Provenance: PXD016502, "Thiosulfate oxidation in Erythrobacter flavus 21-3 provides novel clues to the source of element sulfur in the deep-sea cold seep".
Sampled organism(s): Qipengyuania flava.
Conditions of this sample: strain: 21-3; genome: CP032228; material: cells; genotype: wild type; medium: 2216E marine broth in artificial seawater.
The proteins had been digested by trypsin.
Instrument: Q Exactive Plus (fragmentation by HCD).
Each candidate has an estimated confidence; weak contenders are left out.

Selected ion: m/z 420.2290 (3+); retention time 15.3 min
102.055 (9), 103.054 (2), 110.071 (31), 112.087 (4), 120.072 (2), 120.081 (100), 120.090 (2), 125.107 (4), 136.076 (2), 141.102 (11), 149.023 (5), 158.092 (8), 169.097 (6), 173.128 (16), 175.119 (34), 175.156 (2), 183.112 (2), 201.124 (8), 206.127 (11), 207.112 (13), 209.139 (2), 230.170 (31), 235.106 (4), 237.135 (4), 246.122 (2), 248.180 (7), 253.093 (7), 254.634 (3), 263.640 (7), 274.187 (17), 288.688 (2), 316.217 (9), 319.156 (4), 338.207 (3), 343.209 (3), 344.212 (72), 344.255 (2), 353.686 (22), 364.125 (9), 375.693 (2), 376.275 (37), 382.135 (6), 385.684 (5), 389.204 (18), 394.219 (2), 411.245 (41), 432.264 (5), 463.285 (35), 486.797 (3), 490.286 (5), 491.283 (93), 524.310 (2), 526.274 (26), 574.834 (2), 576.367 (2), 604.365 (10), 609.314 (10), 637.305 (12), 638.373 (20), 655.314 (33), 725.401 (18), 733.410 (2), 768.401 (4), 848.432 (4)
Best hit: [TMT6plex]-NFIEDHVR
Posterior probability: 0.99
Modified residues: a TMT 6/10/11-plex tag on the N-terminus
Calculated monoisotopic mass: 1257.6669 Da
Precursor error: -1.4 ppm
Share of listed intensity explained: 72%
Bond coverage: 7 of 7
Neutral mass: 1257.665 Da
Peaks accounted for:
102.055 9 imm E
103.054 2 ?
110.071 31 imm H
112.087 4 imm R-NH3
120.072 2 ?
120.081 100 imm F
120.090 2 ?
125.107 4 ?
136.076 2 ?
141.102 11 ?
149.023 5 ?
158.092 8 y1-NH3
169.097 6 ?
173.128 16 ?
175.119 34 y1
175.156 2 ?
183.112 2 ?
201.124 8 ?
206.127 11 y3^2
207.112 13 ?
209.139 2 int(HV-CO)
230.170 31 tag ion
235.106 4 ?
237.135 4 int(HV)
246.122 2 ?
248.180 7 ?
253.093 7 int(DH)
254.634 3 y4-H2O^2
263.640 7 y4^2
274.187 17 y2
288.688 2 ?
316.217 9 a1
319.156 4 y5-H2O^2
338.207 3 ?
343.209 3 ?
344.212 72 b1
344.255 2 ?
353.686 22 ?
364.125 9 int(EDH-H2O)
375.693 2 y6-H2O^2
376.275 37 ?
382.135 6 int(EDH)
385.684 5 ?
389.204 18 ?
394.219 2 y3-NH3
411.245 41 y3
432.264 5 ?
463.285 35 a2
486.797 3 ?
490.286 5 ?
491.283 93 b2
524.310 2 ?
526.274 26 y4
574.834 2 ?
576.367 2 a3
604.365 10 b3
609.314 10 ?
637.305 12 y5-H2O
638.373 20 ?
655.314 33 y5
725.401 18 ?
733.410 2 b4
768.401 4 y6
848.432 4 b5